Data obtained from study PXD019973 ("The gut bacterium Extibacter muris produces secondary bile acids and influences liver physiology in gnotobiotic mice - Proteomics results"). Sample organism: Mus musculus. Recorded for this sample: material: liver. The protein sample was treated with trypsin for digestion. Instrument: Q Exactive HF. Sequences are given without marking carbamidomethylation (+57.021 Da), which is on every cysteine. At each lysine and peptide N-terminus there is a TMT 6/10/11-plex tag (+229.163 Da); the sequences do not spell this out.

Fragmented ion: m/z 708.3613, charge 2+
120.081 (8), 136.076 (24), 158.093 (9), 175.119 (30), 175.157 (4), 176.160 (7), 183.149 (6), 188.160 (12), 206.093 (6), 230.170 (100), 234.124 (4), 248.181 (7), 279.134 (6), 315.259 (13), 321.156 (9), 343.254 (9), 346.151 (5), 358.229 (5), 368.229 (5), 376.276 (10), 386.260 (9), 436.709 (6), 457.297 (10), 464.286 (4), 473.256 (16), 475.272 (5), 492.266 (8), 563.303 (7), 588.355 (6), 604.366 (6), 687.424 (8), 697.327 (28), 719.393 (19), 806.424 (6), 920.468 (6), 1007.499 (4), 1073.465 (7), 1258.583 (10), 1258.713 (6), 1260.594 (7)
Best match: INFDSNSAYR
Probability correct: 0.99
PTMs: only the fixed ones
Mass error: +2.6 ppm
Intensity explained: 63%
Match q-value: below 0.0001
Order not shown by the fragments: A8-Y9
Explained peaks:
* 120.08 = F immonium
* 136.08 = Y immonium
* 158.09 = y1-NH3+
* 175.12 = y1+
* 230.17 = tag ion
* 315.26 = a1+
* 321.16 = y2-NH3+
* 343.25 = b1+
* 457.30 = b2+
* 604.37 = b3+
* 697.33 = y6+
* 719.39 = b4+
* 806.42 = b5+
* 920.47 = b6+
* 1007.50 = b7+
* 1073.47 = y9+